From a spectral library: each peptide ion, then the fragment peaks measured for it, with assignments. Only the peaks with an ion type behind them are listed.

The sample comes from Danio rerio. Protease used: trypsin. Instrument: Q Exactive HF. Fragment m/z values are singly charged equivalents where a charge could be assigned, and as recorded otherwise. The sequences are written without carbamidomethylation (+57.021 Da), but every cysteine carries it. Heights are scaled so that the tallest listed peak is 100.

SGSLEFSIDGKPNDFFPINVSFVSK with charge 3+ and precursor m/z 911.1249
201.1240 7 SL internal
211.1443 3 PI internal
214.0830 6 b(3)-H2O+
232.0934 14 b(3)+
234.1458 8 y(2)+
243.1348 6 LE internal
301.1507 5 DGK internal
317.1832 4 a(4)+
325.1880 5 PIN internal
327.1294 4 PND internal
327.1674 8 b(4)-H2O+
330.1679 4 SLE internal
345.1811 4 b(4)+
456.2096 11 b(5)-H2O+
474.2182 11 b(5)+
480.2822 4 y(4)+
567.3171 11 y(5)+
603.2769 4 b(6)-H2O+
780.4285 16 y(7)+
805.9147 4 y(14)++
893.5171 5 y(8)+
990.5612 100 y(9)+
1056.0569 10 y(19)++
1121.5336 16 b(11)+
1129.5902 9 y(20)++
1137.6349 15 y(10)+
1284.7035 4 y(11)+
1594.7452 4 b(15)+
1610.8217 43 y(14)+
1741.8126 4 b(16)+
1795.9532 9 y(16)+
1910.9611 10 y(17)+
2024.0364 8 y(18)+
2387.1899 12 y(21)+
Conf.: 0.99